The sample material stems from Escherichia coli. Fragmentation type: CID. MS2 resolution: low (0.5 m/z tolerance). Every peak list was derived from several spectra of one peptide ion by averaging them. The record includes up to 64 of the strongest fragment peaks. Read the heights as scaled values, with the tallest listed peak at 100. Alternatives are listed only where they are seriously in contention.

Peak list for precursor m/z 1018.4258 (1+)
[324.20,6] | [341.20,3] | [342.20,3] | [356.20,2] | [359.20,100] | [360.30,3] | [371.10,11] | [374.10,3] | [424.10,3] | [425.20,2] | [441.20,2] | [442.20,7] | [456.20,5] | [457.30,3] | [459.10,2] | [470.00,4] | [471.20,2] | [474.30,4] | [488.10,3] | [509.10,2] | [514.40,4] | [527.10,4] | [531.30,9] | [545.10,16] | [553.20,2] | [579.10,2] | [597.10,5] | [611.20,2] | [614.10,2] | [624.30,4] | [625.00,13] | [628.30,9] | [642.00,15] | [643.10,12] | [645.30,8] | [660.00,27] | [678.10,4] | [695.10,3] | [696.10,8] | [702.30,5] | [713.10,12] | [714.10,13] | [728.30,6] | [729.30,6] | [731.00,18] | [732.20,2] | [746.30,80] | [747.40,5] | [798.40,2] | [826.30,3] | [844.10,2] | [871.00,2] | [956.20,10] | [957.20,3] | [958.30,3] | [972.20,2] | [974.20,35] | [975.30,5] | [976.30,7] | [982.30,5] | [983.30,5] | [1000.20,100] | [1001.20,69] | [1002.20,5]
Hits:
1. C[+39.9949]ETNGDAIR (99%)
Monoisotopic mass: 1017.4186 Da; Bond coverage: 5 of 8
Annotation: 359.20 y3; 531.30 y5; 645.30 y6; 746.30 y7; 545.10 b5; 660.00 b6; 642.00 b6-H2O; 713.10 b7-H2O; 360.30 y3 isotope; 747.40 y7 isotope